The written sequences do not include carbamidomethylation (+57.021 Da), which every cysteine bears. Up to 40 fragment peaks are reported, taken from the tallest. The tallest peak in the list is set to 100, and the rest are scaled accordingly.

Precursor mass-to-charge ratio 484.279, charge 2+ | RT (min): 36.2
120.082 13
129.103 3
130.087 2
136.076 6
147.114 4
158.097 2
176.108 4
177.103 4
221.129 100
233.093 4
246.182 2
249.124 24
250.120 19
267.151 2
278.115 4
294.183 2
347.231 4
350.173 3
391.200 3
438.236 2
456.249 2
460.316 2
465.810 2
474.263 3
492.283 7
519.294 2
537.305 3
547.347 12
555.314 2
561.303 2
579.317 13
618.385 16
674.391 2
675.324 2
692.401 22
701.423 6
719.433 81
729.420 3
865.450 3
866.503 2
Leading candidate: TFTASLTVK
Confidence: secure, 99%
Molecular formula: C44H74N10O14; Bonds covered: 8 of 8; Species: Homo sapiens; Precursor neutral mass: 966.543 Da
Peak assignments:
- F immonium, 120.082
- y1-H2O, 129.103
- y1-NH3, 130.087
- y1, 147.114
- a2, 221.129
- y2, 246.182
- b2, 249.124
- y3, 347.231
- b3, 350.173
- y4, 460.316
- y5, 547.347
- y6, 618.385
- y7-H2O, 701.423
- y7, 719.433
- y8, 866.503

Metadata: The sample under study is from Homo sapiens. Fragmentation used: HCD.